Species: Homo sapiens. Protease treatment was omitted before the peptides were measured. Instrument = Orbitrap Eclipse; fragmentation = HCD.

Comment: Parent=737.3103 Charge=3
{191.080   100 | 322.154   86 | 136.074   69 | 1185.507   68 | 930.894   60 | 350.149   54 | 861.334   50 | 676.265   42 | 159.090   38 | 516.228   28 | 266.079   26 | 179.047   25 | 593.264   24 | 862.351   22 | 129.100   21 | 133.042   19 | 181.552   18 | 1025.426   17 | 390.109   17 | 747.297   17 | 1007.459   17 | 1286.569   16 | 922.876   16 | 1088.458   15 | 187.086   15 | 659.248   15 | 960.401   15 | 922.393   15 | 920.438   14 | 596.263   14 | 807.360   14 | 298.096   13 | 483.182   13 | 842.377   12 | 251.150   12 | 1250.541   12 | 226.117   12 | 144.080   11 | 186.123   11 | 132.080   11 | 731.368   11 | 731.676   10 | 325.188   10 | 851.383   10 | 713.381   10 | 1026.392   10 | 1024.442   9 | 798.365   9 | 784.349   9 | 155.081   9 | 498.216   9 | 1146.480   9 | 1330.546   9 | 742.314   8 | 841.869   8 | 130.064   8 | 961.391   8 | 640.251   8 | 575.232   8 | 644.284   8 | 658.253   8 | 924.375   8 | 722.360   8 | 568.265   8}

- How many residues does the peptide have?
  19 amino acid residues.

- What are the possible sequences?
  YWC[Carbamidomethyl]NDGKTPGAVNAC[Carbamidomethyl]HLSC[Carbamidomethyl], 0.99

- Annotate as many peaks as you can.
  immonium C(cam) = 133.042; immonium Y = 136.074; PG internal = 155.081; immonium W = 159.090; y1 = 179.047; GK internal = 186.123; HL internal = 251.150; y2 = 266.079; C[Carbamidomethyl]H internal = 298.096; a2 = 322.154; PGAV internal = 325.188; b2 = 350.149; C[Carbamidomethyl]ND internal = 390.109; y4-H2O = 498.216; y4 = 516.228; y11^2 = 593.264; y5-H2O = 658.253; y5 = 676.265; y6 = 747.297; y16-H2O^2 = 841.869; y16-NH3^2 = 842.377; y7 = 861.334; y17-NH3^2 = 922.393; b7 = 924.375; y17^2 = 930.894; y8 = 960.401; b8 = 1025.426; y10 = 1088.458; y11 = 1185.507; b11 = 1250.541; y12 = 1286.569